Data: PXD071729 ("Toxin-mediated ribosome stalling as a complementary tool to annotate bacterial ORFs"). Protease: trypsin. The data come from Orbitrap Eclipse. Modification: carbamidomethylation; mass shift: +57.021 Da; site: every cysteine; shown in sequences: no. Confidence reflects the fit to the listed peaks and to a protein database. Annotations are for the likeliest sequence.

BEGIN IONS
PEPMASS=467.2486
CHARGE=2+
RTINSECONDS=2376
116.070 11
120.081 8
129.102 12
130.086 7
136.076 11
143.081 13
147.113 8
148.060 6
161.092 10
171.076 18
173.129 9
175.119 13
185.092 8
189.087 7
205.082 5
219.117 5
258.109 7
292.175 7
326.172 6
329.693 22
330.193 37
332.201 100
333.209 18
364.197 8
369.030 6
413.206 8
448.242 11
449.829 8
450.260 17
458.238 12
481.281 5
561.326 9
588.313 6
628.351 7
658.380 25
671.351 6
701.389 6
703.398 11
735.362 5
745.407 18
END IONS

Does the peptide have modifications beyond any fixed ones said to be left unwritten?
Nope.

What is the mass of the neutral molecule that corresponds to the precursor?
Mass (neutral) 932.483 Da, computed as (m/z − 1.00728) × 2.

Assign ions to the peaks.
y1 +K	147.113
y3 +SV	333.209
y4 +D	448.242
y5 +I	561.326
y6 +P	658.380
y6++	329.693
y7 +S	745.407
b2 +ST	189.087
y1-H2O	129.102
y1-NH3	130.086
y7-H2O++	364.197
b2-H2O	171.076
b3-H2O	258.109
a2	161.092
prec-H2O++	458.238
int(PID)	326.172
int(SPID)	413.206

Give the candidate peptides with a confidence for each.
STSPIDSVK
Assignment confidence: 99%

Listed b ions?
b2.

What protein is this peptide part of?
Uncharacterized protein Rv2560 (Rv2560, P9WLA1), residues 240 to 248.

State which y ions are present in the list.
y1, y3, y4, y5, y6 and y7.

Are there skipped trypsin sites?
No site was missed.